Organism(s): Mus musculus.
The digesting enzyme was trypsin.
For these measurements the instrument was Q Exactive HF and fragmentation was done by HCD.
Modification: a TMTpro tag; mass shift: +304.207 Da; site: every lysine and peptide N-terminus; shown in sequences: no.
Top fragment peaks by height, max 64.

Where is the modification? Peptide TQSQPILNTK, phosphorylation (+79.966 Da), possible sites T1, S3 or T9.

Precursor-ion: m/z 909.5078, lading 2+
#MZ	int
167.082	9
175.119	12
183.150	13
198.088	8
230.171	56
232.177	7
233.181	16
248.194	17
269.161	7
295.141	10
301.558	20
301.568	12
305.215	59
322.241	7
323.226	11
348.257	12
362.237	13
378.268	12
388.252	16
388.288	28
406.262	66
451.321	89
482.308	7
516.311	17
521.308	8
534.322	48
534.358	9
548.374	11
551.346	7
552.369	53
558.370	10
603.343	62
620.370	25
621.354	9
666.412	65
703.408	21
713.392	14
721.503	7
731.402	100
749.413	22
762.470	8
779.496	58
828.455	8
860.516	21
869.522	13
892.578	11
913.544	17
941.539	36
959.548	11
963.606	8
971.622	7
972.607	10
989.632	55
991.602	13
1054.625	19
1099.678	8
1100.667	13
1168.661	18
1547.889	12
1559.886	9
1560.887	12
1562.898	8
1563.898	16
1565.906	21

What is seen for b1 at 406.262 and b2 at 534.322 fits S3 and does not fit T1. For y3 at 666.412, y4 at 779.496 and y6 at 989.632, S3 gives a match and placement on T9 gives none. So it is S3: TQS[Phospho]QPILNTK.

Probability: 0.99
Fragment annotation: 305.215 tag ion | 378.268 a1 | 406.262 b1 | 451.321 y1 | 516.311 b2-H2O | 534.322 b2 | 534.358 y2-H2O | 552.369 y2 | 603.343 b3-H3PO4 | 666.412 y3 | 731.402 b4-H3PO4 | 762.470 y4-NH3 | 779.496 y4 | 828.455 b5-H3PO4 | 860.516 parent-H3PO4++ | 892.578 y5 | 941.539 b6-H3PO4 | 971.622 y6-H2O | 972.607 y6-NH3 | 989.632 y6 | 1054.625 b7-H3PO4 | 1099.678 y7-H2O | 1100.667 y7-NH3 | 1168.661 b8-H3PO4